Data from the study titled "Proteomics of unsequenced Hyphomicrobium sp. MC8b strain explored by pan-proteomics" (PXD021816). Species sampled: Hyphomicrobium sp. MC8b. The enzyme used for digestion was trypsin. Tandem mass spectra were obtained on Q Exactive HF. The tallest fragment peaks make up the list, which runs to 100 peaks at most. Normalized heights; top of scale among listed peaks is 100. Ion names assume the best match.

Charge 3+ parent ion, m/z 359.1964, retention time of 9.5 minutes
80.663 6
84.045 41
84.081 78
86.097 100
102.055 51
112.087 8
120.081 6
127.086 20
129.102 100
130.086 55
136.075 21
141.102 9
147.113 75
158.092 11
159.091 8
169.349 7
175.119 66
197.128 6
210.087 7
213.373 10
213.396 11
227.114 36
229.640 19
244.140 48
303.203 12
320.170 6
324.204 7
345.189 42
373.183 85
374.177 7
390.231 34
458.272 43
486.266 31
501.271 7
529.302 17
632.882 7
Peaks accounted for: y1 (147.113), y3 (303.203), y4 (390.231), b2 (244.140), b3 (373.183), b4 (486.266), y1-H2O (129.102), y1-NH3 (130.086), y5-H2O (501.271), b2-NH3 (227.114), a3 (345.189), a4 (458.272), immonium E-H2O (84.045), immonium K-NH3 (84.081), immonium L/I (86.097), immonium E (102.055), immonium R-NH3 (112.087)
Candidates, best first:
- SREIAESGVK: 0.99
Modifications: none
Precursor mass error: +0.4 ppm
Matched intensity: 77%
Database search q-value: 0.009
Protein match: DNA-directed RNA polymerase subunit beta (rpoB, A0A1I7NCW8)
Precursor neutral mass: 1074.567 Da
Residues the ladder does not order: S1-R2, A5-E6, G8-V9